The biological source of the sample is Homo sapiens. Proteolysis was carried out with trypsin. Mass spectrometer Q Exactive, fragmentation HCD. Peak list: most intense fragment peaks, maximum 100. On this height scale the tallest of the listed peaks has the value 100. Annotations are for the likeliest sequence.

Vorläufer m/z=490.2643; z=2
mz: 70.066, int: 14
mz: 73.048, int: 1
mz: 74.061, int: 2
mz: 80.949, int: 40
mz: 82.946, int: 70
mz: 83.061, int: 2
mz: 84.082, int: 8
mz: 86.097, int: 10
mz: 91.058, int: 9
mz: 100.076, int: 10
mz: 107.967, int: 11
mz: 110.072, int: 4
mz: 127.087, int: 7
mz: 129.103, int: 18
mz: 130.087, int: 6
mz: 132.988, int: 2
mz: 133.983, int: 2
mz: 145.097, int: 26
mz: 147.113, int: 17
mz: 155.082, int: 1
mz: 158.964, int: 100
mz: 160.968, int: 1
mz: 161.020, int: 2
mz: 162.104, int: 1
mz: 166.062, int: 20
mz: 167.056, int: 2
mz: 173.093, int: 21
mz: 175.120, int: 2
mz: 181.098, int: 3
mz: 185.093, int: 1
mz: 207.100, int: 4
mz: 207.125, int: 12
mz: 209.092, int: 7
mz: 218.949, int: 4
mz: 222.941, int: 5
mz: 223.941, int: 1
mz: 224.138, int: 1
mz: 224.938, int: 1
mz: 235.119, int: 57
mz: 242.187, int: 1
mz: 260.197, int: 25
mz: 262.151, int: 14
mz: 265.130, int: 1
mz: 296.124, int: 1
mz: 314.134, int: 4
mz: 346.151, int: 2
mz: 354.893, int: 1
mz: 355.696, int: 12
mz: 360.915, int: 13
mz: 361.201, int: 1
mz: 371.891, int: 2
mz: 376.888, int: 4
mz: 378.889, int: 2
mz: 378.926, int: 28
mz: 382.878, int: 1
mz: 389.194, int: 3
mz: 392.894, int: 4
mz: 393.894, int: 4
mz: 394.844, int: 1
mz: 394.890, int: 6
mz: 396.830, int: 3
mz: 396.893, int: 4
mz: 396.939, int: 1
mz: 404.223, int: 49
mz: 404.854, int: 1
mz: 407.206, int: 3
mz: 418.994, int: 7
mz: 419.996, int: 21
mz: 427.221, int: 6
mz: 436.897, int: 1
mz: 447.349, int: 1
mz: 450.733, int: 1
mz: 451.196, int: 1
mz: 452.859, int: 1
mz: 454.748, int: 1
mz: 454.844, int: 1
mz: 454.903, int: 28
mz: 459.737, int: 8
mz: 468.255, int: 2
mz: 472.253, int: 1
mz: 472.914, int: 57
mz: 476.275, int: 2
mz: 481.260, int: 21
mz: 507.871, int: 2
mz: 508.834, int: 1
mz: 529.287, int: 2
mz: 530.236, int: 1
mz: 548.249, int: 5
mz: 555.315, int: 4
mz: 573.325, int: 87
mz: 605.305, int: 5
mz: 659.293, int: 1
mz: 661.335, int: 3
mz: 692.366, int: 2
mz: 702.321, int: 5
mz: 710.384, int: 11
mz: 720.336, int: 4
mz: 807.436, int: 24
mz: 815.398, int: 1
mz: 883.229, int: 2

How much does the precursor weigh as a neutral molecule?
978.514 Da = 2 × (m/z − 1.00728).

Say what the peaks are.
  70.066 immonium P
  74.061 immonium T
  84.082 immonium K-NH3
  86.097 immonium L/I
  110.072 immonium H
  129.103 y1-H2O
  130.087 y1-NH3
  145.097 a2
  147.113 y1
  155.082 b2-H2O
  173.093 b2
  242.187 y2-H2O
  260.197 y2
  296.124 PSE-H2O internal
  314.134 PSE internal
  355.696 y6 2+
  389.194 b4-H2O
  404.223 y7 2+
  407.206 b4
  427.221 PSEL internal
  451.196 HPSE internal
  454.748 y8 2+
  476.275 y4
  481.260 precursor-H2O 2+
  548.249 PHPSE internal
  555.315 y5-H2O
  573.325 y5
  661.335 PHPSEL internal
  702.321 b7-H2O
  710.384 y6
  720.336 b7
  807.436 y7

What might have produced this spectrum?
ATPHPSELK (99%)

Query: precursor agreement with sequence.
The theoretical value, m/z 490.2640, yields a relative error of +0.6 ppm.

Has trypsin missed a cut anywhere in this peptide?
No site was missed.